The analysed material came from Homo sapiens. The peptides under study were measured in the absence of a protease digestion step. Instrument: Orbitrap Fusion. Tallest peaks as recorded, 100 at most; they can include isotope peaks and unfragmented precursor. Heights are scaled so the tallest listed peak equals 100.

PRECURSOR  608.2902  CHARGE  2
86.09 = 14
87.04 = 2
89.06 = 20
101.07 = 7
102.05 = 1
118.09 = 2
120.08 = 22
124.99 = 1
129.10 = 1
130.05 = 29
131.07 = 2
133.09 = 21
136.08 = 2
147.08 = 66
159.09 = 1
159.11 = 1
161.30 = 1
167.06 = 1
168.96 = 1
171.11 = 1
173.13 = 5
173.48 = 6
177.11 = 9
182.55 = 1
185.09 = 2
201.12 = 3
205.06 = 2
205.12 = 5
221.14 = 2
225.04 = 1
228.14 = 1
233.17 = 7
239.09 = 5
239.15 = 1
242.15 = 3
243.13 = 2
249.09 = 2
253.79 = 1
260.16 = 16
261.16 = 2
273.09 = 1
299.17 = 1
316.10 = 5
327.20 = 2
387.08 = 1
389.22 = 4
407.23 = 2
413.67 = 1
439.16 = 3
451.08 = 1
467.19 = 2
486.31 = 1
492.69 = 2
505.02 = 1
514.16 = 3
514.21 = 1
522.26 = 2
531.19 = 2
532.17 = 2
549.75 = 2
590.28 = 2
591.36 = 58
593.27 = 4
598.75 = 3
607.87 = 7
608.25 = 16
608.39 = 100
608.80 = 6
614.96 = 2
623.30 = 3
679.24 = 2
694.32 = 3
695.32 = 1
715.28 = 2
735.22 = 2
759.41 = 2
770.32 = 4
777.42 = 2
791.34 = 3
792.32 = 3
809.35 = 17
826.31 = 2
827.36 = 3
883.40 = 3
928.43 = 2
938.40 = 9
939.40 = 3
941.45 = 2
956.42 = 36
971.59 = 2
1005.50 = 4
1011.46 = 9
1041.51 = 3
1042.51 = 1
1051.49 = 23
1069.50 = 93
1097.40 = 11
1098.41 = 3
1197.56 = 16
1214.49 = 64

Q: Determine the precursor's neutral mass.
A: The expression (m/z − 1.00728) × 2 evaluates to 1214.566 Da.

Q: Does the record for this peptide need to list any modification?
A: Yes, it carries oxidation on M5.

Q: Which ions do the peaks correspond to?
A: 147.08 = y1 +Q; 260.16 = y2 +L; 407.23 = y3 +F; 522.26 = y4 +D; 623.30 = y5 +T; 827.36 = y7 +GM(+15.99); 389.22 = b3 +FLQ; 593.27 = b5 +GM(+15.99); 694.32 = b6 +T; 809.35 = b7 +D; 956.42 = b8 +F; 1069.50 = b9 +L; 130.05 = y1-NH3; 242.15 = y2-H2O; 243.13 = y2-NH3; 791.34 = b7-H2O; 792.32 = b7-NH3; 1005.50 = b9-CH4SO; 1051.49 = b9-H2O; 233.17 = a2; 1041.51 = a9; 205.06 = internal-GM(+15.99); 249.09 = internal-M(+15.99)T; 261.16 = internal-FL; 299.17 = internal-LQG; 86.09 = imm. L/I; 101.07 = imm. Q; 120.08 = imm. F; 695.32 = b6 13C; 1042.51 = a9 13C

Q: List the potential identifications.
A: FLQGM(+15.99)TDFLQ
Estimated probability: 99%

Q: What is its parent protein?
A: Large proline-rich protein BAG6 (BAG6, P46379), residues 642 to 651.

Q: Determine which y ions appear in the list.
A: y1, y2, y3, y4, y5 and y7.

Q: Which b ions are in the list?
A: b3, b5, b6, b7, b8 and b9.